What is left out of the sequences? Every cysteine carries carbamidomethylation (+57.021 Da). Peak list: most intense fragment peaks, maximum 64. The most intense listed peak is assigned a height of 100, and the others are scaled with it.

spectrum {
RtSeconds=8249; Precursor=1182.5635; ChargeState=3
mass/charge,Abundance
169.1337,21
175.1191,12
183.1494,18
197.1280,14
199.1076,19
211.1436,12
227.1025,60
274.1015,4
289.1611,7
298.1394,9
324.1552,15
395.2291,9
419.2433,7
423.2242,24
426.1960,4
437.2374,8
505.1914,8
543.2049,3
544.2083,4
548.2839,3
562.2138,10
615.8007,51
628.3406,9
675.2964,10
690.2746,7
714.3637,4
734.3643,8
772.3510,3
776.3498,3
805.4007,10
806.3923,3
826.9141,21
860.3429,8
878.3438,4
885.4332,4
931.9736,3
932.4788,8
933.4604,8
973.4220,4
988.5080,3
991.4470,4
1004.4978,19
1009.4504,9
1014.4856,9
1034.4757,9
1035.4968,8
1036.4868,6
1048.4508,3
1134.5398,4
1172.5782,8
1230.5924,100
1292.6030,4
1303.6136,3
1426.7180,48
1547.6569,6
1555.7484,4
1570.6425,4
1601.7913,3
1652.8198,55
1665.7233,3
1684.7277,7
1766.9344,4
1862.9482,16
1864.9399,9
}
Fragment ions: 175.12 y1, 419.24 y3, 548.28 y4, 734.36 y5, 805.40 y6, 933.46 y7, 1004.50 y8, 1230.59 y10, 615.80 y10++, 1426.72 y12, 1555.75 y13, 1652.82 y14, 826.91 y14++, 1862.95 y16, 931.97 y16++, 988.51 y17++, 274.10 b3, 1009.45 b10, 1570.64 b15, 543.20 b6-H2O, 690.27 b7-H2O, 878.34 b9-H2O, 991.45 b10-H2O, 1048.45 b11-H2O, 1665.72 b16-H2O, 169.13 internal PV-CO, 183.15 internal LP-CO, 197.13 internal PV, 199.11 internal PE-CO, 211.14 internal LP, 227.10 internal PE, 298.14 internal PEA, 324.16 internal PEP, 423.22 internal PEPV, 426.20 internal PEAQ, 437.24 internal PLPE, 505.19 internal PEYD
Best hit: SEGATDFSTLGPEYDLPLPEPVPEAQAWEMIR
Estimated probability: 90%
Mods: none | Chemical formula: C159H237N37O53S | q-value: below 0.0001

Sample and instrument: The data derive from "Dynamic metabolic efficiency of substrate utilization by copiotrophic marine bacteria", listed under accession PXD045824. Species listed for the study: Alteromonas macleodii and Ruegeria pomeroyi DSS-3. The digestion used trypsin. The mass spectrometer was Orbitrap Fusion.